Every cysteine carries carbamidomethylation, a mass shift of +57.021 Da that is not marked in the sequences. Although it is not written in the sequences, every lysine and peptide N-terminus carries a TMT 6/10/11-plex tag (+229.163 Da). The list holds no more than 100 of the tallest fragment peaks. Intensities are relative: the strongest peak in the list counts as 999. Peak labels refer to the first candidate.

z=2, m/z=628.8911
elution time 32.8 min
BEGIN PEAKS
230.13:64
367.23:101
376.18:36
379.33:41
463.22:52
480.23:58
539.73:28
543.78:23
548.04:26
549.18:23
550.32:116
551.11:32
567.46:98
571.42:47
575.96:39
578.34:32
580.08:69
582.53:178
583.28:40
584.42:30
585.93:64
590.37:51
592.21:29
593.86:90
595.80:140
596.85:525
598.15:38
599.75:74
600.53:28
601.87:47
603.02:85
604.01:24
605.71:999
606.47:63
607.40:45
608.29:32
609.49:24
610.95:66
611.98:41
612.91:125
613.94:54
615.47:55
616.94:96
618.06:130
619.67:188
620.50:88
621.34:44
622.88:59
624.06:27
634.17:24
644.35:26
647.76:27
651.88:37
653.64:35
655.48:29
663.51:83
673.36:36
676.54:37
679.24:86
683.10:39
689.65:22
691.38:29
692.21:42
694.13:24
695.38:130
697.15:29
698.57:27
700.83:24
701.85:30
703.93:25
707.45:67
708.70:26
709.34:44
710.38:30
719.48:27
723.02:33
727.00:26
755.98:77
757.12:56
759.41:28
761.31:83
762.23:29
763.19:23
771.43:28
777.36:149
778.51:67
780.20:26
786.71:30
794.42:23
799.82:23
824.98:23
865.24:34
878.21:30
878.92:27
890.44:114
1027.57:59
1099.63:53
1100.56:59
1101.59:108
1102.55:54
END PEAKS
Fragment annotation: 376.18 -> y1 | 463.22 -> y2 | 550.32 -> y3 | 663.51 -> y4 | 777.36 -> y5 | 890.44 -> y6 | 367.23 -> b1 | 480.23 -> b2 | 707.45 -> b4 | 794.42 -> b5 | 759.41 -> y5-H2O | 619.67 -> precursor-H2O^2+ | 778.51 -> y5 iso1
Ranking:
1. HLNLSSK 0.90
Precursor mass error: +1.8 ppm
Matched intensity: 16%
Source protein: Rho GTPase-activating protein 26 (ARHGAP26, Q9UNA1)
Observed mass: 1255.768 Da

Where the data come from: The sample was prepared from Homo sapiens. The proteins had been digested by trypsin. Peptides were fragmented with CID and the spectra were recorded on Orbitrap Fusion. Fragments were measured at unit resolution, so match them within 0.5 m/z.